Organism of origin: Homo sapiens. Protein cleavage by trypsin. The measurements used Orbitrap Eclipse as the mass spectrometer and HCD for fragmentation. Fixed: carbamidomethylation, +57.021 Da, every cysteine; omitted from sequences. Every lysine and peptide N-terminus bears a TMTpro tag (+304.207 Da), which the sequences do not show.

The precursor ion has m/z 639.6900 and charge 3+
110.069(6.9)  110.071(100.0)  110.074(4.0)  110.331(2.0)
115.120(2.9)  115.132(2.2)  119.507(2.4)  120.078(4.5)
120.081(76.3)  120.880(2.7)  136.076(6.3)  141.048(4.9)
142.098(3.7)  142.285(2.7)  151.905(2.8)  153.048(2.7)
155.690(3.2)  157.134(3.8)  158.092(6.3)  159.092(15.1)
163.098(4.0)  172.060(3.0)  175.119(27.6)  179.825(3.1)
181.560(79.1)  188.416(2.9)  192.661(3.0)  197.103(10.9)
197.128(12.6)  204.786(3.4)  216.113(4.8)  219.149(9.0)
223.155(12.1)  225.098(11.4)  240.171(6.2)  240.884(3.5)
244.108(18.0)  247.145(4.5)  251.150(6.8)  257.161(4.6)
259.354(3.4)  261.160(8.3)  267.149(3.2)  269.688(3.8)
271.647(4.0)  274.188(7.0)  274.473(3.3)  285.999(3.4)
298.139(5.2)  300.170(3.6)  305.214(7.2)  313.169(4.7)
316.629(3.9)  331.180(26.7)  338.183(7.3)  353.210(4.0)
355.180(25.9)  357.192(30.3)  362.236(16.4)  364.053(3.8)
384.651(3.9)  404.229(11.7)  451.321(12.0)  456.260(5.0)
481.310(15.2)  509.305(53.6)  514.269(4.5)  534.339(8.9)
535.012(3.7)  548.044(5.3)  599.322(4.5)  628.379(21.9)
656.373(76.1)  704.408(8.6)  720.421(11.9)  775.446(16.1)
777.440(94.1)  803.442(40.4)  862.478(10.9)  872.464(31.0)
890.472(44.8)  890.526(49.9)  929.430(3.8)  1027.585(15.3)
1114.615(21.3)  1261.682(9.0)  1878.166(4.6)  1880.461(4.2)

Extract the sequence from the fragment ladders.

Precursor neutral mass is 1916.048 Da (m/z 639.6900, charge state 3+).

With water plus a proton (19.018) as the starting point, the y ladder from the C-terminus reads:
y1 175.119: +156.101 = R
y2 274.188: +99.069 = V
y4 534.339: +260.151 = a gap that fits F + L/I (order open)
y5 720.421: +186.082 = W
y6 777.440: +57.019 = G
y7 890.526: +113.086 = L/I
y8 1027.585: +137.059 = H
y9 1114.615: +87.030 = S
y10 1261.682: +147.067 = F
Interval from the last y ion to the full peptide (MH+): 655.37 = an open gap

b series, read from the N-terminus, beginning at a proton (1.007):
b1 362.236: +361.229 = G with the terminal +304.21
b2 509.305: +147.069 = F
b3 656.373: +147.068 = F
b4 803.442: +147.069 = F
b5 890.472: +87.030 = S

Result: GFFFSHLGW<260.151>VR, incomplete where a mass is shown. Any L could be I.

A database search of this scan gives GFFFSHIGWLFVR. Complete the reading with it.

The gap of 260.151 is LF, calculated 260.152.
Its calculated mass is 1916.042 Da, and the precursor gives 1916.048.

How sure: secure, 99%
Ion assignments:
m/z 110.07: imm. H
m/z 120.08: imm. F
m/z 158.09: y1-NH3
m/z 159.09: imm. W
m/z 175.12: y1
m/z 197.10: int SH-CO
m/z 216.11: int GW-CO
m/z 219.15: int FV-CO
m/z 223.16: int HI-CO
m/z 225.10: int SH
m/z 244.11: int GW
m/z 247.15: int FV
m/z 251.15: int HI
m/z 257.16: y2-NH3
m/z 261.16: int LF
m/z 274.19: y2
m/z 300.17: int WL
m/z 305.21: whole tag
m/z 338.18: int SHI
m/z 357.19: int IGW
m/z 362.24: b1
m/z 404.23: y3-NH3
m/z 481.31: a2
m/z 509.31: b2
m/z 514.27: b6(2+)
m/z 534.34: y4
m/z 599.32: b8(2+)
m/z 628.38: a3
m/z 656.37: b3
m/z 720.42: y5
m/z 775.45: a4
m/z 777.44: y6
m/z 803.44: b4
m/z 862.48: a5
m/z 872.46: b5-H2O
m/z 890.47: b5
m/z 890.53: y7
m/z 1027.59: y8
m/z 1114.62: y9
m/z 1261.68: y10